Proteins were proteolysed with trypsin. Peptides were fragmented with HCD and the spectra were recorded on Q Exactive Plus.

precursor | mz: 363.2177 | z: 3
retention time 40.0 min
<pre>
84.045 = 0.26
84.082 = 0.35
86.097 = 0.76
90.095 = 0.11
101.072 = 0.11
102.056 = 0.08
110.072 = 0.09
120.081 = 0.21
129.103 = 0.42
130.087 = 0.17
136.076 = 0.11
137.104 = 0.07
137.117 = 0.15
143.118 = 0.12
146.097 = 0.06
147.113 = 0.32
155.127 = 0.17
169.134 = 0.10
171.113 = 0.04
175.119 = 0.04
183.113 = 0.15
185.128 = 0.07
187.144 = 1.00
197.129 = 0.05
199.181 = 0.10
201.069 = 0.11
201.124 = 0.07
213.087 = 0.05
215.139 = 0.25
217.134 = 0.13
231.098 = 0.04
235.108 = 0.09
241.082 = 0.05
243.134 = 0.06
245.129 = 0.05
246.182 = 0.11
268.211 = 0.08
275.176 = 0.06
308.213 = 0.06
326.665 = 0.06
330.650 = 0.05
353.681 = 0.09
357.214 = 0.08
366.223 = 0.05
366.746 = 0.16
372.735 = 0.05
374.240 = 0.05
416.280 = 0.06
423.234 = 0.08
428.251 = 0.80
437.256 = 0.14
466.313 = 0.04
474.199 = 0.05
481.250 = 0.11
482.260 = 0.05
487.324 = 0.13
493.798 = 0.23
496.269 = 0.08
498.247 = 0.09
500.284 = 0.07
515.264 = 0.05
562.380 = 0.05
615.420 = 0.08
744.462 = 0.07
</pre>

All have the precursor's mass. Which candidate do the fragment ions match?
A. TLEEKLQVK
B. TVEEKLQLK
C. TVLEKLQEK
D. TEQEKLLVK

Option A, TLEEKLQVK. In terms of matched b and y ions, the counts are 11 for A, 3 for B, 3 for C and 4 for D.

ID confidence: almost certain
Identified fragments: {"immonium E-H2O": 84.045, "immonium K-NH3": 84.082, "immonium L/I": 86.097, "immonium Q": 101.072, "immonium E": 102.056, "y1-H2O+": 129.103, "y1-NH3+": 130.087, "y1+": 147.113, "a2+": 187.144, "b2-H2O+": 197.129, "b2+": 215.139, "internal-LE": 243.134, "y2+": 246.182, "y5++": 308.213, "precursor-H2O+++": 357.214, "y6++": 372.735, "y3+": 374.240, "y7-H2O++": 428.251, "y7++": 437.256, "y4+": 487.324, "y8++": 493.798, "y5+": 615.420, "y6+": 744.462}